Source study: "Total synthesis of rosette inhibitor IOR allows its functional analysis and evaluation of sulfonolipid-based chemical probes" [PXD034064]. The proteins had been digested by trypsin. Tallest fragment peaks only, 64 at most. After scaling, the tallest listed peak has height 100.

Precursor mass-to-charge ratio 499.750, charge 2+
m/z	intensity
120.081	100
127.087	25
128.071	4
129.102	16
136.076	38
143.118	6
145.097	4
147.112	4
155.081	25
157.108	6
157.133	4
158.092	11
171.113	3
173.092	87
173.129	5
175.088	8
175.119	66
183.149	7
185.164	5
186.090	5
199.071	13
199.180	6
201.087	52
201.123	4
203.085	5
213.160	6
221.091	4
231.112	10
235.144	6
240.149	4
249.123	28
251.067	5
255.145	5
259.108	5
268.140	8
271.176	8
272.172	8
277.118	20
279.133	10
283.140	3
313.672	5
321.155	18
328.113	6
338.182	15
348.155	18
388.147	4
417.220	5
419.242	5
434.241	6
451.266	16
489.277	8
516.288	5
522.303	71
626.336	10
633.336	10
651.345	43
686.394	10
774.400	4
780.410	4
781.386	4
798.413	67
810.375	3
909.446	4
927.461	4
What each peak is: 120.08 -> immonium F, 136.08 -> immonium Y, 157.11 -> y1-H2O, 158.09 -> y1-NH3, 173.09 -> a2, 175.12 -> y1, 201.09 -> b2, 249.12 -> internal EF-CO, 259.11 -> internal EF-H2O, 277.12 -> internal EF, 321.16 -> y2-NH3, 338.18 -> y2, 348.16 -> b3, 434.24 -> y3-NH3, 451.27 -> y3, 522.30 -> y4, 633.34 -> y5-H2O, 651.35 -> y5, 780.41 -> y6-H2O, 781.39 -> y6-NH3, 798.41 -> y6, 909.45 -> y7-H2O, 927.46 -> y7
Candidate peptides:
1. AEFEALYR: confident
Molecular formula: C46H67N11O14; Matched intensity: 70%; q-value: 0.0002; Species: Salpingoeca rosetta; Precursor neutral mass: 997.485 Da; Order taken from the database: none